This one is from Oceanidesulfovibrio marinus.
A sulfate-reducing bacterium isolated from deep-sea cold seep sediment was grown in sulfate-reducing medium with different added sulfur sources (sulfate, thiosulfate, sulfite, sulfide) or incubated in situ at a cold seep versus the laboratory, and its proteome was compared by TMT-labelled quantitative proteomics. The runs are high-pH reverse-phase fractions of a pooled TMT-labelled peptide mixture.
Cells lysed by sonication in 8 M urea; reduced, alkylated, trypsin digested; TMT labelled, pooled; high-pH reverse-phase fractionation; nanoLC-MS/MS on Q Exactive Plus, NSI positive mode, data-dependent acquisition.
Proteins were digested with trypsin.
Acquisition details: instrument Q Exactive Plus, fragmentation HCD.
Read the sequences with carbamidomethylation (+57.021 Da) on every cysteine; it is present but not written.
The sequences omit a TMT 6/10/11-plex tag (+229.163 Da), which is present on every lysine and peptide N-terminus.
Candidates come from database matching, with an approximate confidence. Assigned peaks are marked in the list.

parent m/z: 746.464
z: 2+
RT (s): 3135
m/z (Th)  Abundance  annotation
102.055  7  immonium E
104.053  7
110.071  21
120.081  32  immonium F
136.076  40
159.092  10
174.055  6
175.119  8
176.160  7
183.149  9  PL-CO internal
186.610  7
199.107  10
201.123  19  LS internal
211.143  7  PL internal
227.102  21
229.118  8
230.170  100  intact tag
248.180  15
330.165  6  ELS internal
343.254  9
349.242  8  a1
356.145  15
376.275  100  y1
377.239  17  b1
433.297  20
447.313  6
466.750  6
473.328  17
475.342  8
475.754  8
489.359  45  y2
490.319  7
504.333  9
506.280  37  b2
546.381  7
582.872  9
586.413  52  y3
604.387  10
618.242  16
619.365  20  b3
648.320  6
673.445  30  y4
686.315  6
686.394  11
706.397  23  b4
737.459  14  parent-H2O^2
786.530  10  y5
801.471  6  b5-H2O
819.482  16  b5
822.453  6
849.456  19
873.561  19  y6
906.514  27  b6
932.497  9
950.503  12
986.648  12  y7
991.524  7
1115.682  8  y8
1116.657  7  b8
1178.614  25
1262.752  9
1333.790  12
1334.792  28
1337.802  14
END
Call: FELSLSPLK
Estimated probability: 0.99
Mods: only the fixed ones | Elemental formula: C65[13C]8H120N12[15N]2O18 | Matched intensity: 57% | Precursor neutral mass: 1490.913 Da | Stretches of unproven order: none